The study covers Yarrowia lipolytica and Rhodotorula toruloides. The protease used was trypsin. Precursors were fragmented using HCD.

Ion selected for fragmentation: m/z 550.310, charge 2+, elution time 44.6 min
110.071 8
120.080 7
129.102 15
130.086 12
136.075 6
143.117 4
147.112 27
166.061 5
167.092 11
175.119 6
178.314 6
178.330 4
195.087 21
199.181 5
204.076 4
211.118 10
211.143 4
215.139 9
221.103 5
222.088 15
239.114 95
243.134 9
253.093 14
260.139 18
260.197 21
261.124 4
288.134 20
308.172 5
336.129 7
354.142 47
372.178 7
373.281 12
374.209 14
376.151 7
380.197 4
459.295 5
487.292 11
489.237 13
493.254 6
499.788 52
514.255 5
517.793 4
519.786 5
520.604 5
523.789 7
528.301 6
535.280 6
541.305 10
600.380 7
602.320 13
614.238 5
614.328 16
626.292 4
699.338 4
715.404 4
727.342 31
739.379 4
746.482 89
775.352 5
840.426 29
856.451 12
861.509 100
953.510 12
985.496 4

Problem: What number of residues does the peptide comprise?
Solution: The peptide is 9 residues long.

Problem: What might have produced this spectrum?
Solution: THDPYIILK (confident)

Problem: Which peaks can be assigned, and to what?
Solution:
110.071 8 imm. H
120.080 7 unknown
129.102 15 y1-H2O
130.086 12 y1-NH3
136.075 6 imm. Y
143.117 4 unknown
147.112 27 y1
166.061 5 unknown
167.092 11 unknown
175.119 6 unknown
178.314 6 unknown
178.330 4 unknown
195.087 21 unknown
199.181 5 unknown
204.076 4 unknown
211.118 10 a2
211.143 4 unknown
215.139 9 unknown
221.103 5 b2-H2O
222.088 15 unknown
239.114 95 b2
243.134 9 unknown
253.093 14 int. HD
260.139 18 unknown
260.197 21 y2
261.124 4 int. PY
288.134 20 unknown
308.172 5 unknown
336.129 7 b3-H2O
354.142 47 b3
372.178 7 unknown
373.281 12 y3
374.209 14 int. PYI
376.151 7 int. DPY
380.197 4 unknown
459.295 5 unknown
487.292 11 int. PYII
489.237 13 int. DPYI
493.254 6 unknown
499.788 52 y8^2
514.255 5 unknown
517.793 4 unknown
519.786 5 unknown
520.604 5 unknown
523.789 7 unknown
528.301 6 unknown
535.280 6 unknown
541.305 10 parent-H2O^2
600.380 7 int. PYIIL
602.320 13 unknown
614.238 5 unknown
614.328 16 unknown
626.292 4 unknown
699.338 4 unknown
715.404 4 unknown
727.342 31 b6
739.379 4 unknown
746.482 89 y6
775.352 5 unknown
840.426 29 b7
856.451 12 unknown
861.509 100 y7
953.510 12 b8
985.496 4 unknown

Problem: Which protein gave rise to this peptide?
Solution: KRR-R motif-containing protein 1 (Rt10032_c29g6866, A0A511KR62, Rhodotorula toruloides), residues 235 to 243; the same sequence is also encoded elsewhere (other genes: 3).

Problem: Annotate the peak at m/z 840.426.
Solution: Identity of m/z 840.426: b7 - the first 7 residues (THDPYII), charge 1+.

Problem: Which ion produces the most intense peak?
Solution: The ion observed at m/z 861.509 is y7. It represents the last 7 residues (DPYIILK), charge 1+.